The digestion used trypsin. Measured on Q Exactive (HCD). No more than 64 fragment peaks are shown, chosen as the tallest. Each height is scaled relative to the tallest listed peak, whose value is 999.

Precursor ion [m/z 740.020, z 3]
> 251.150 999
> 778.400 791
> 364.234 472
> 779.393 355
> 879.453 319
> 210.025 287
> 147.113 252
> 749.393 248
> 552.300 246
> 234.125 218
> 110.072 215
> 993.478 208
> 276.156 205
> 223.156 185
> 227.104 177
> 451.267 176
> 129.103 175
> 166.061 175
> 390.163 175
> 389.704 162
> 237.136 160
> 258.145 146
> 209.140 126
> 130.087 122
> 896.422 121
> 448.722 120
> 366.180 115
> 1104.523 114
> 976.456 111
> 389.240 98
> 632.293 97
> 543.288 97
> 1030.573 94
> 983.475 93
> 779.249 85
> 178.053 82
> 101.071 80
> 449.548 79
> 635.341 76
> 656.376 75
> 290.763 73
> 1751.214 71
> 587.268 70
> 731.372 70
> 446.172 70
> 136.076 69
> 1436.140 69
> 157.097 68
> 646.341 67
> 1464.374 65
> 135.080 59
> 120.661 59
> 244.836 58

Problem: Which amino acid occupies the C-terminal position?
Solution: K = lysine.

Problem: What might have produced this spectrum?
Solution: LHISPSNM[Oxidation]SNQNTPEYLEK
Probability: 99%
Alternative assignments: -

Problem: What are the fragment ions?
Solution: 147.113: y1 | 276.156: y2 | 389.240: y3 | 552.300: y4 | 778.400: y6 | 389.704: y6^2+ | 879.453: y7 | 993.478: y8 | 251.150: b2 | 364.234: b3 | 451.267: b4 | 749.393: b7 | 896.422: b8 | 448.722: b8^2+ | 983.475: b9 | 129.103: y1-18 | 130.087: y1-17 | 258.145: y2-18 | 976.456: y8-17 | 1104.523: y9-17 | 223.156: a2 | 227.104: internal PE | 390.163: internal PEY | 446.172: internal PSNM[Oxidation] | 632.293: internal PEYLE | 101.071: imm. Q | 110.072: imm. H | 136.076: imm. Y